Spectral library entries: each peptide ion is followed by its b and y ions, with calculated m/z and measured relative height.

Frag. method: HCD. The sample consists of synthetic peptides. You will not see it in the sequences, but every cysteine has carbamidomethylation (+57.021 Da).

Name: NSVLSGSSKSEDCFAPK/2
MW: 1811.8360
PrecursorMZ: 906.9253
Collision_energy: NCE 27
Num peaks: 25
147.113 3 y1
202.082 14 b2
244.166 100 y2
301.151 53 b3
315.203 16 y3
414.235 17 b4
501.267 5 b5
622.302 41 y5
700.312 23 y13 2+
737.329 5 y6
756.854 39 y14 2+
806.388 22 y15 2+
849.904 11 y16 2+
860.447 4 b9
953.403 26 y8
1076.522 4 b11
1081.498 10 y9
1168.530 15 y10
1191.549 24 b12
1255.562 5 y11
1312.584 25 y12
1399.616 40 y13
1498.648 3 b14
1512.700 19 y14
1569.685 30 b15

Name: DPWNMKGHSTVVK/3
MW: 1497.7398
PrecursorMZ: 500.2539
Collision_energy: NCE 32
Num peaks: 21
147.113 97 y1
173.128 6 y3 2+
213.087 37 b2
246.181 44 y2
335.698 14 y6 2+
345.250 7 y3
364.208 16 y7 2+
399.166 18 b3
428.256 20 y8 2+
446.297 10 y4
493.776 27 y9 2+
513.209 10 b4
533.329 37 y5
550.798 100 y10 2+
577.756 7 b10 2+
670.388 11 y6
727.410 51 y7
855.505 16 y8
966.425 3 b8
986.545 11 y9
1100.588 5 y10

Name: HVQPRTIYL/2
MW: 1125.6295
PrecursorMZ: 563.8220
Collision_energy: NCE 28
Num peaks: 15
132.102 2 y1
237.135 56 b2
295.165 7 y2
360.201 2 b6 2+
365.193 9 b3
416.743 11 b7 2+
498.275 22 b8 2+
618.347 1 b5
665.398 2 y5
719.395 1 b6
762.451 39 y6
832.479 7 b7
890.509 100 y7
989.578 38 y8
995.542 3 b8

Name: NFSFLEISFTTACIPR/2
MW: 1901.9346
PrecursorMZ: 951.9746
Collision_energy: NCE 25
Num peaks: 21
262.119 19 b2
272.172 34 y2
349.151 4 b3
385.256 11 y3
496.219 3 b4
545.286 13 y4
609.303 15 b5
616.324 12 y5
717.371 20 y6
738.346 25 b6
818.419 31 y7
821.419 3 y14 2+
851.430 15 b7
938.462 3 b8
965.487 37 y8
1052.519 100 y9
1165.603 54 y10
1294.646 54 y11
1407.730 24 y12
1554.798 10 y13
1641.830 11 y14

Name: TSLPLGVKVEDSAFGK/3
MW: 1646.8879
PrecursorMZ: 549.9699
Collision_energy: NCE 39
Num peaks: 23
147.113 47 y1
189.087 75 b2
204.134 100 y2
302.171 2 b3
351.203 72 y3
422.240 14 y4
490.756 28 y9 2+
509.272 43 y5
512.308 2 b5
540.290 5 y10 2+
568.801 32 y11 2+
624.299 26 y6
625.343 37 y12 2+
673.869 47 y13 2+
730.411 7 y14 2+
753.341 45 y7
773.927 2 y15 2+
852.410 52 y8
980.505 39 y9
1079.573 5 y10
1136.595 24 y11
1249.679 7 y12
1346.731 2 y13

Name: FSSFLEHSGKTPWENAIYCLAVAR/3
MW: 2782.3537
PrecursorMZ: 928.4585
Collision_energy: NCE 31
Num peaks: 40
175.119 12 y1
235.108 10 b2
246.156 8 y2
322.140 9 b3
345.224 5 y3
416.262 12 y4
426.723 2 y7 2+
469.208 4 b4
529.346 10 y5
582.292 4 b5
611.299 6 b11 2+
659.825 3 b12 2+
689.376 32 y6
711.335 6 b6
752.865 4 b13 2+
781.893 15 y13 2+
817.386 12 b14 2+
832.417 6 y14 2+
848.394 10 b7
852.440 100 y7
874.407 8 b15 2+
924.975 6 y16 2+
935.426 6 b8
965.524 52 y8
968.491 12 y17 2+
992.447 4 b9
1036.561 26 y9
1037.020 20 y18 2+
1101.542 10 y19 2+
1120.542 10 b10
1150.604 43 y10
1158.084 5 y20 2+
1221.590 11 b11
1231.618 6 y21 2+
1275.134 4 y22 2+
1279.646 21 y11
1318.643 5 b12
1318.650 5 y23 2+
1465.726 5 y12
1562.778 18 y13

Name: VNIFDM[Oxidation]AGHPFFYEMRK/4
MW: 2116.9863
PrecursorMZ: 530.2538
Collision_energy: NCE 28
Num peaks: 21
147.113 15 y1
214.119 83 b2
327.203 10 b3
363.684 4 y5 2+
434.254 15 y3
510.572 5 y12 3+
548.915 26 y13 3+
559.279 32 y8 2+
563.297 14 y4
597.938 66 y14 3+
627.808 9 y9 2+
635.632 16 y15 3+
656.319 16 y10 2+
691.837 39 y11 2+
726.360 18 y5
765.355 41 y12 2+
822.869 100 y13 2+
864.392 18 b8
873.429 15 y6
896.403 97 y14 2+
1117.550 26 y8

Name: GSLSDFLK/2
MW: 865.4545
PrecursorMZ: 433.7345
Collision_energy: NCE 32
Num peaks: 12
145.061 18 b2
147.113 22 y1
258.145 1 b3
260.197 21 y2
345.177 1 b4
361.708 2 y6 2+
407.265 20 y3
460.204 1 b5
522.292 16 y4
609.324 100 y5
722.408 32 y6
809.440 1 y7

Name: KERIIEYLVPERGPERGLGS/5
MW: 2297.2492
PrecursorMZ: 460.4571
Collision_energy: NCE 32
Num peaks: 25
106.050 2 y1
163.071 1 y2
258.145 1 b2
264.169 1 b4 2+
320.711 1 b5 2+
333.177 1 y4
385.232 5 b6 2+
385.535 10 y11 3+
414.246 1 b3
464.752 4 y9 2+
466.764 19 b7 2+
489.278 1 y5
523.306 18 b8 2+
527.330 1 b4
529.273 4 y10 2+
572.840 1 b9 2+
577.799 100 y11 2+
618.321 1 y6
627.333 2 y12 2+
640.414 2 b5
715.373 1 y7
769.457 4 b6
772.395 2 y8
932.520 4 b7
1045.604 1 b8

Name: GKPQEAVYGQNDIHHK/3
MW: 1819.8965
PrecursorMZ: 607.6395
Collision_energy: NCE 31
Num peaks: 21
147.113 16 y1
186.124 40 b2
284.172 23 y2
382.196 7 y6 2+
421.231 16 y3
474.736 13 y8 2+
534.315 7 y4
556.268 25 y9 2+
605.802 13 y10 2+
611.315 100 b6
641.320 10 y11 2+
649.342 10 y5
705.842 15 y12 2+
710.383 22 b7
763.385 14 y6
769.871 13 y13 2+
818.397 86 y14 2+
873.446 10 b8
930.468 7 b9
948.465 23 y8
1111.528 15 y9